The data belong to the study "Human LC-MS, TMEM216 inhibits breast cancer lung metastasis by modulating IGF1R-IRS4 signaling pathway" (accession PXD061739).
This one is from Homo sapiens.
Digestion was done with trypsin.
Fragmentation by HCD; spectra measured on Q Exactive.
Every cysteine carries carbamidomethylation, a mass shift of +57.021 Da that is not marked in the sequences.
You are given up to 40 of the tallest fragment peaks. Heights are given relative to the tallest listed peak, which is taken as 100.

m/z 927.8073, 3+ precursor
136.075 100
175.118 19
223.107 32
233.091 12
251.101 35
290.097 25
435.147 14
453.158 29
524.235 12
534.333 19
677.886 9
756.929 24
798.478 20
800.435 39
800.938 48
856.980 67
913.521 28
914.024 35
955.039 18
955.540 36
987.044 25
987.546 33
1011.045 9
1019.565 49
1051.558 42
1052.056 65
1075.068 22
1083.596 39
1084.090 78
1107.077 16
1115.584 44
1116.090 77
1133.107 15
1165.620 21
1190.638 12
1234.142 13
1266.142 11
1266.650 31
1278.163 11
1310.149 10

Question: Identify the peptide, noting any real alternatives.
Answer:
#1 YSSDVQEM[+15.9949]ILSSATADRIPIAVSGVR (firm)

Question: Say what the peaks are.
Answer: immonium Y (136.075), y21-64^2+ M+1 (1084.090), y21^2+ M+1 (1116.090), y17^2+ (856.980), y20^2+ M+1 (1052.056), y20-64^2+ (1019.565), y16^2+ M+1 (800.938), y21^2+ (1115.584), y20^2+ (1051.558), y16^2+ (800.435), y21-64^2+ (1083.596), y19-64^2+ M+1 (955.540), b2 (251.101), y18^2+ M+1 (914.024), y19^2+ M+1 (987.546), a2 (223.107), y24^2+ M+1 (1266.650), b4 (453.158), y18^2+ (913.521), y19^2+ (987.044), internal-SSD (290.097), y15^2+ (756.929), y8 (798.478), y1 (175.118), y10^2+ (534.333), y19-64^2+ (955.039), y21-17^2+ (1107.077), b4-18 (435.147), b2-18 (233.091), y24^2+ (1266.142), y13^2+ (677.886)

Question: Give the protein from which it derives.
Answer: Stalled ribosome sensor GCN1 (GCN1, Q92616), residues 2505 to 2530.

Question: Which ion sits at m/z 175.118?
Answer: m/z 175.118 is y1: the last residue (R), charge 1+.